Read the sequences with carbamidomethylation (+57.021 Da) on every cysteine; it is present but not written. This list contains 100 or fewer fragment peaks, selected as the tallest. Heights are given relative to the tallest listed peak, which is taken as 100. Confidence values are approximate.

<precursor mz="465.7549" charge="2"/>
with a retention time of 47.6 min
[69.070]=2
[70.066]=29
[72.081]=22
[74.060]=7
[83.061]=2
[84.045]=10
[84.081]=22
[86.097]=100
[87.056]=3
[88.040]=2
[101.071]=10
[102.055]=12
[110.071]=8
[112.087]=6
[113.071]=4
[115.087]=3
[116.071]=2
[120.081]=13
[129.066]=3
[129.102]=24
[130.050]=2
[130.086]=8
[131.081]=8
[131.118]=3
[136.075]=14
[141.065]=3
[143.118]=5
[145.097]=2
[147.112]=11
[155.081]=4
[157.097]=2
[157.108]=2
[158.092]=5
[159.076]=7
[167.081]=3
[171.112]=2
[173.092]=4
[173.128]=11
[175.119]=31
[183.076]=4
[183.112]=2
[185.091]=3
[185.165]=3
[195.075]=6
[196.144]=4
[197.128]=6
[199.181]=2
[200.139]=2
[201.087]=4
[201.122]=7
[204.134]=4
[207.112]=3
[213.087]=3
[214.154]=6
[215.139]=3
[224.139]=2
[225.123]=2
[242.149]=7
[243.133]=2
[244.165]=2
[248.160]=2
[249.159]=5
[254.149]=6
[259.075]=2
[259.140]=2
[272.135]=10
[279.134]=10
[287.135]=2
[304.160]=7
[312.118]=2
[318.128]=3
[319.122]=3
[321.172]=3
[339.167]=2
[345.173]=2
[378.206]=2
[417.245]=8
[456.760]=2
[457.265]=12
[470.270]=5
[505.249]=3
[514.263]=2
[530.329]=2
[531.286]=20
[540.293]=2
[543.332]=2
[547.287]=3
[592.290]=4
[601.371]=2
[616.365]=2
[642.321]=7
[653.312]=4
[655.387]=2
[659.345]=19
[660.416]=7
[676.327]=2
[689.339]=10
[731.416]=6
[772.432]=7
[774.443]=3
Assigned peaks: immonium L/I at 86.10, y1 at 175.12, y4 at 531.29, y5 at 659.35, immonium E at 102.06, immonium Q at 101.07, immonium E-H2O at 84.05, a2 at 131.08, y3 at 417.25, b2 at 159.08, y2 at 304.16, y5-NH3 at 642.32, y6 at 772.43, immonium R-NH3 at 112.09, b3-H2O at 254.15, y1-NH3 at 158.09, b2-H2O at 141.07, y5-H2O^2 at 321.17, immonium N at 87.06, y1-H2O at 157.11, y6-NH3^2 at 378.21, y2-NH3 at 287.14, b5 at 514.26, a3 at 244.17
Potential peptides:
- ASLQNLER (confidence 0.99)
Modifications: none
Backbone bonds with an ion: 6 of 7
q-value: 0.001
Protein match: RIKEN cDNA 2900026A02 gene (2900026A02Rik, A0A1B0GR85)
Measured neutral mass: 929.495 Da

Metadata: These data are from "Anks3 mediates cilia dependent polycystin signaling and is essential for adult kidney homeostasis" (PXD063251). Sample source (organism): Mus musculus. Anti-Anks3 immunoprecipitation with Protein G magnetic beads; SDS-PAGE, 75 kDa band excised, in-gel reduction, alkylation and trypsin digestion; nanoACQUITY C18 nanoLC, Orbitrap HCD MS/MS, label-free quantitation, triplicate injections. Sample conditions: strain: Pkd1 flox/flox; Pax8rtTA; TetOCre; material: primary kidney cell culture; extract: anti-Anks3 immunoprecipitate, 75 kDa gel band. Proteins were cut into peptides with trypsin. The mass spectrometer was Q Exactive Plus.